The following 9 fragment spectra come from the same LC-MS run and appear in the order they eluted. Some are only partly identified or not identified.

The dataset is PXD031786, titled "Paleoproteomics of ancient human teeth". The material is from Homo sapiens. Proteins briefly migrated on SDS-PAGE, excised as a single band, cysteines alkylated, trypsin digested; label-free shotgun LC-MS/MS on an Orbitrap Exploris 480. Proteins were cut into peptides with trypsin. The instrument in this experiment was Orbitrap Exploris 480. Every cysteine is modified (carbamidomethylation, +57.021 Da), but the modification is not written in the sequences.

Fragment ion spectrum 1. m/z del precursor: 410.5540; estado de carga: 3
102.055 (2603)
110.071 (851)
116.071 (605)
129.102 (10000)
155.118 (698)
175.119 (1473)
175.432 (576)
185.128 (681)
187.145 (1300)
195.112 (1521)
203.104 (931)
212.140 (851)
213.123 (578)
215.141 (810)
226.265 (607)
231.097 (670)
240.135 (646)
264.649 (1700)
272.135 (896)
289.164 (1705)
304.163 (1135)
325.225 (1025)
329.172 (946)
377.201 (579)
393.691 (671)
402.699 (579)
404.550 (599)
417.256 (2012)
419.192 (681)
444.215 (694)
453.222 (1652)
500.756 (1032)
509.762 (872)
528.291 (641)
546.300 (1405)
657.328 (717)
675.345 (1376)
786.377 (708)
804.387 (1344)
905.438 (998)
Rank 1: T(-18.01)KLTEEEKNR [60%]
Marked peaks:
- 102.055: immonium E
- 175.119: y1
- 187.145: internal LT-CO
- 195.112: b2-NH3
- 203.104: internal TE-CO
- 212.140: b2
- 215.141: internal LT
- 231.097: internal TE
- 264.649: y4-H2O^2
- 272.135: y2-NH3
- 289.164: y2
- 325.225: b3
- 329.172: y5-H2O^2
- 393.691: y6-H2O^2
- 402.699: y6^2
- 404.550: precursor-H2O^3
- 417.256: y3
- 444.215: y7-H2O^2
- 453.222: y7^2
- 500.756: y8-H2O^2
- 509.762: y8^2
- 528.291: y4-H2O
- 546.300: y4
- 657.328: y5-H2O
- 675.345: y5
- 786.377: y6-H2O
- 804.387: y6
- 905.438: y7

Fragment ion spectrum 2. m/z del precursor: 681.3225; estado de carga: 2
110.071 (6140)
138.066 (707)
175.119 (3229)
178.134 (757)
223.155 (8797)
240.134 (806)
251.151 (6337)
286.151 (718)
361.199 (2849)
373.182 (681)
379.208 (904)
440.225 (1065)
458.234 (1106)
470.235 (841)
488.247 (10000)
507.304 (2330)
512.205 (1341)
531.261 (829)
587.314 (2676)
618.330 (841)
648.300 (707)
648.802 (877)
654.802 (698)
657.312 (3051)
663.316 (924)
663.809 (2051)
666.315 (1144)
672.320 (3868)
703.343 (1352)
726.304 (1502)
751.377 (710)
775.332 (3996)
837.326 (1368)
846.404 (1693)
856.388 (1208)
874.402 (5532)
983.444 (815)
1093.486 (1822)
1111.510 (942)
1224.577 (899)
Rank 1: HIQKEDVPSER plus an aluminium ion in place of three protons (+23.958 Da), site not determined [90%]
Protein: Alpha-S1-casein (CSN1S1, P02662); Position in protein: 95-105; Organism: Bos taurus
Marked peaks:
- 110.071: immonium H
- 175.119: y1
- 223.155: a2
- 251.151: b2
- 286.151: y2-H2O
- 361.199: b3-H2O
- 373.182: y3-H2O
- 379.208: b3
- 470.235: y4-H2O
- 488.247: y4
- 507.304: b4
- 587.314: y5
- 672.320: precursor-H2O^2
- 775.332: b6
- 837.326: y7-H2O
- 846.404: a7
- 856.388: b7-H2O
- 874.402: b7
- 983.444: y8
- 1093.486: y9-H2O
- 1224.577: y10

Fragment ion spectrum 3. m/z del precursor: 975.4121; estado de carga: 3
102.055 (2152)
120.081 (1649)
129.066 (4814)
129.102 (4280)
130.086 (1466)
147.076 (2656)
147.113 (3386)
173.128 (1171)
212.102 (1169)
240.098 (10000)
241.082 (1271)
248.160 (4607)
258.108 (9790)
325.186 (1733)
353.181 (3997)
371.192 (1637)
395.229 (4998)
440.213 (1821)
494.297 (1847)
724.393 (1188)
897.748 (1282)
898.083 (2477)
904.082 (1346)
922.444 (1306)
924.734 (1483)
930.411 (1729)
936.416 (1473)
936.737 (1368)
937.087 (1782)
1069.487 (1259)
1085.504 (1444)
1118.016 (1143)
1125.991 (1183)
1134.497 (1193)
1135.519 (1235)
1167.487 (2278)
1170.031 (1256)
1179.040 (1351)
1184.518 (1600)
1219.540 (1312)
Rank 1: EQLSTSEENS(+79.97)KKTVDM(+15.99)ES(+79.97)TEVFTK with an M+1 precursor [30%]; EQLSTS(+79.97)EENSKKTVDM(+15.99)ES(+79.97)TEVFTK with an M+1 precursor [25%]; EQLSTSEENSKKT(+79.97)VDM(+15.99)ES(+79.97)TEVFTK with an M+1 precursor [15%]; EQLS(+79.97)TSEENSKKTVDM(+15.99)ES(+79.97)TEVFTK with an M+1 precursor [10%]
Marked peaks for the leading candidate:
- 102.055: a1
- 120.081: immonium F
- 129.102: y1-H2O
- 130.086: y1-NH3
- 147.113: y1
- 240.098: b2-H2O
- 241.082: b2-NH3
- 248.160: y2
- 258.108: b2
- 353.181: b3-H2O
- 371.192: b3
- 395.229: y3
- 440.213: b4-H2O
- 494.297: y4
- 724.393: y6
- 922.444: y8-H3PO4
- 1069.487: y9-H3PO4
- 1184.518: y10-H3PO4

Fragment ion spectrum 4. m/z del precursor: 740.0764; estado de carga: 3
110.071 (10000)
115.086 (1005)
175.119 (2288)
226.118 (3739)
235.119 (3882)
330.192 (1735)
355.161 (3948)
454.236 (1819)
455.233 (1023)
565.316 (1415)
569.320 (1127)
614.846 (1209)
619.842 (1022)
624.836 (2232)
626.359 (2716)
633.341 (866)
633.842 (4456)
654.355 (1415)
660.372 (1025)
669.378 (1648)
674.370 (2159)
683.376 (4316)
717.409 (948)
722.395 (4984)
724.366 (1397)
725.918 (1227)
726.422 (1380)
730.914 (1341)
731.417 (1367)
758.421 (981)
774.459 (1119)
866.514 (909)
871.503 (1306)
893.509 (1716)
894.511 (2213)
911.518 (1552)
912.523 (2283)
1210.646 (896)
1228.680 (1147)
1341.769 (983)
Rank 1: no peptide assigned

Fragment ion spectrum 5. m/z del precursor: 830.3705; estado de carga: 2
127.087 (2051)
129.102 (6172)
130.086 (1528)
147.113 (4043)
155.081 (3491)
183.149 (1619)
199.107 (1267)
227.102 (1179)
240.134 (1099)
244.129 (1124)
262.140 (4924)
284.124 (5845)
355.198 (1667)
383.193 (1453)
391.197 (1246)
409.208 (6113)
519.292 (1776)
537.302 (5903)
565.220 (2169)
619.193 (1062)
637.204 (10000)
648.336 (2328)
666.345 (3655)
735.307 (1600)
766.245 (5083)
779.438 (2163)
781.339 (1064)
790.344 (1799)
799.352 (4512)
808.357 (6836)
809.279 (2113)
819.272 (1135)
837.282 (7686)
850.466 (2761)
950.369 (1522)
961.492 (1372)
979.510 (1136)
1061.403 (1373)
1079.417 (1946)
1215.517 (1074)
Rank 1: unassigned

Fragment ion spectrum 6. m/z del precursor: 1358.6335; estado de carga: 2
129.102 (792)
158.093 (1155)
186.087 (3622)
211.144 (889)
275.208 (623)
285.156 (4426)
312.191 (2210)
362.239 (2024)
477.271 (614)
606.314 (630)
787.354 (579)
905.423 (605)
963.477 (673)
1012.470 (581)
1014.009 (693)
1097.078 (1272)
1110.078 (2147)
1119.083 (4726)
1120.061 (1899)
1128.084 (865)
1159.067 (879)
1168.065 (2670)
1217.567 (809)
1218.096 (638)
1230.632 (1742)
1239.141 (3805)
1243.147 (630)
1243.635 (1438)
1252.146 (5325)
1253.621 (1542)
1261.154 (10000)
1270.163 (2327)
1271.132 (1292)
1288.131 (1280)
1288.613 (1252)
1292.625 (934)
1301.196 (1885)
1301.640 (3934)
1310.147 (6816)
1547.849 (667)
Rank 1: NAVPITPTLNREQLS(+79.97)TS(+79.97)EENSKK [15%]; NAVPITPTLNREQLST(+79.97)S(+79.97)EENSKK [15%]; NAVPITPTLNREQLS(+79.97)T(+79.97)SEENSKK [10%]
Marked peaks for the leading candidate:
- 129.102: y1-H2O
- 158.093: a2
- 186.087: b2
- 275.208: y2
- 285.156: b3
- 362.239: y3
- 1547.849: b14

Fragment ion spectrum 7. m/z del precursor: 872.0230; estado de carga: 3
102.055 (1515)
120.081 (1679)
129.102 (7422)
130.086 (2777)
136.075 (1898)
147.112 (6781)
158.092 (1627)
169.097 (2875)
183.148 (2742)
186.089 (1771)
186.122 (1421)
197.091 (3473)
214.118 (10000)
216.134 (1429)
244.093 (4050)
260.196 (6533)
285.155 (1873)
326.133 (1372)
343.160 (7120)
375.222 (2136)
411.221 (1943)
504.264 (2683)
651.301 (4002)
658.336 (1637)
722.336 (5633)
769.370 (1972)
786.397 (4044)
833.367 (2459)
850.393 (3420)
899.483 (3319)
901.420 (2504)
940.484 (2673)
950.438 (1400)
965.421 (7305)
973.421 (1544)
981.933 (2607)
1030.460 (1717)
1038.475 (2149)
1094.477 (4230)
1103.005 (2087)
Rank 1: VNELSKDIGS(+79.97)ES(+79.97)TEDQAM(+15.99)EDIK [80%]; VNELSKDIGS(+79.97)EST(+79.97)EDQAM(+15.99)EDIK [10%]; VNELSKDIGSES(+79.97)T(+79.97)EDQAM(+15.99)EDIK [5%]
Protein: Alpha-S1-casein (CSN1S1, P02662); Position in protein: 52-73; Organism: Bos taurus
Marked peaks for the leading candidate:
- 102.055: immonium E
- 129.102: y1-H2O
- 130.086: y1-NH3
- 147.112: y1
- 186.122: a2
- 197.091: b2-NH3
- 214.118: b2
- 216.134: internal SK
- 244.093: internal NE
- 260.196: y2
- 326.133: b3-NH3
- 343.160: b3
- 375.222: y3
- 504.264: y4
- 651.301: y5
- 658.336: y6-CH4SO
- 722.336: y6
- 769.370: b7-NH3
- 786.397: b7
- 833.367: y7-NH3
- 850.393: y7
- 899.483: b8
- 901.420: y8-CH4SO
- 965.421: y8
- 1030.460: y9-CH4SO

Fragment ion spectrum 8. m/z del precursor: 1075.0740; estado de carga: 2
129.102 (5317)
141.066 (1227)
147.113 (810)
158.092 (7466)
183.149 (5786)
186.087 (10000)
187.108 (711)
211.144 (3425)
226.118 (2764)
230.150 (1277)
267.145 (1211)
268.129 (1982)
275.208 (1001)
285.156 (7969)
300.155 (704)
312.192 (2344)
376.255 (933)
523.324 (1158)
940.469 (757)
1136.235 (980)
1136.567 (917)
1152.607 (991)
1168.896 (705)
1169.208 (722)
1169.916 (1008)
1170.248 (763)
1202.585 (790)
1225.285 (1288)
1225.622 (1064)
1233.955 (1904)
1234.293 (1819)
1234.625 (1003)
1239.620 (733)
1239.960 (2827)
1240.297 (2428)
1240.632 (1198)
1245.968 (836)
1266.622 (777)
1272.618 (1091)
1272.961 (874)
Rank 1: no confident match

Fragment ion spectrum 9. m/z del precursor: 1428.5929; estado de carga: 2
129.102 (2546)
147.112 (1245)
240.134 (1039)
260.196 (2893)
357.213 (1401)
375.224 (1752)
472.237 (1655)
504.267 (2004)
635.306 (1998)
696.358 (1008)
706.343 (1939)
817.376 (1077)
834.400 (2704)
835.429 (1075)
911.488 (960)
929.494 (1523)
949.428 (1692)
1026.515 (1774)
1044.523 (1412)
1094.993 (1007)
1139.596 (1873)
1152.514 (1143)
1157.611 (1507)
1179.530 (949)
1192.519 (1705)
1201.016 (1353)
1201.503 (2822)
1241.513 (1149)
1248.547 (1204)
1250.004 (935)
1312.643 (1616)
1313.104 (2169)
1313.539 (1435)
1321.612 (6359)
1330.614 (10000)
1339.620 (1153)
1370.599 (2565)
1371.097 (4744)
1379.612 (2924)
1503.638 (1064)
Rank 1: EKVN(+0.98)ELS(+79.97)KDIGS(+79.97)ESTEDQAMEDIK [90%]
Modified residues: deamidation on N4, phosphorylation on S7 and phosphorylation on S12; Theoretical neutral mass: 2855.1709 Da; Protein: Alpha-S1-casein (CSN1S1, P02662); Position in protein: 50-73; Organism: Bos taurus
Marked peaks:
- 129.102: y1-H2O
- 147.112: y1
- 240.134: b2-H2O
- 260.196: y2
- 357.213: b3
- 375.224: y3
- 472.237: b4
- 504.267: y4
- 635.306: y5
- 696.358: b6-H2O
- 706.343: y6
- 817.376: y7-NH3
- 834.400: y7
- 911.488: b8-H3PO4
- 949.428: y8
- 1026.515: b9-H3PO4
- 1139.596: b10-H3PO4
- 1201.503: y21-H3PO4^2
- 1248.547: y11-H2O
- 1250.004: b22-H3PO4^2
- 1379.612: precursor-H3PO4^2